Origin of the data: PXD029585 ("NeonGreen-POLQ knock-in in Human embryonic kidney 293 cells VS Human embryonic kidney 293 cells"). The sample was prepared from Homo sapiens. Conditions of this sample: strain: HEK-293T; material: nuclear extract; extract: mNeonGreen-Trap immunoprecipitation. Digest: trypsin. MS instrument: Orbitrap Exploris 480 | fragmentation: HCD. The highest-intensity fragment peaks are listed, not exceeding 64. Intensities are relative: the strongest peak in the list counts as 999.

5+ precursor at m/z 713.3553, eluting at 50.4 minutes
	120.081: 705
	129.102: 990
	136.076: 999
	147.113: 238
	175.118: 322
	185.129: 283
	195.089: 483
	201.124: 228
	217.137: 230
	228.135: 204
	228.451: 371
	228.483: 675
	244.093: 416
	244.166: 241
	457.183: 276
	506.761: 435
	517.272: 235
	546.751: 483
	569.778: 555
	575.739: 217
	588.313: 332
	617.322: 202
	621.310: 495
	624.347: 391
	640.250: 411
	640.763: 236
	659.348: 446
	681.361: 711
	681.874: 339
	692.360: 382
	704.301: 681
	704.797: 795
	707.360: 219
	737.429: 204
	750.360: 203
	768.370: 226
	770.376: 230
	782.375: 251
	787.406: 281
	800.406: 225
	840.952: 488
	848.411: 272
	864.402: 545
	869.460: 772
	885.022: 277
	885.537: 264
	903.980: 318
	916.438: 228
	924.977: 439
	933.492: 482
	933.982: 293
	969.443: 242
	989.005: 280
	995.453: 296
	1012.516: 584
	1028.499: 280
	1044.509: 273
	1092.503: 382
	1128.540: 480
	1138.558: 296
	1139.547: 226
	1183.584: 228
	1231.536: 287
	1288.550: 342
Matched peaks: 147.113 y1 +K; 692.360 y12 2+; 840.952 y15 2+ +PSI; 869.460 y16 2+ +G; 933.492 y17 2+ +Q; 1139.547 b31 3+; 129.102 y1-H2O; 924.977 y17-NH3 2+; 989.005 y18-NH3 2+; 120.081 imm(F); 136.076 imm(Y)
Potential peptides: {"QETSLSGSQYNINFQQGPSISLHSGLHHRPDK": 0.60}
Probably mixed in: LKNTSEQDQPMGGWEM(+15.99)IR, charge 3, m/z 712.67; its peaks: 175.118 y1; 750.360 y5; 864.402 y7; 916.438 b8; 1092.503 y9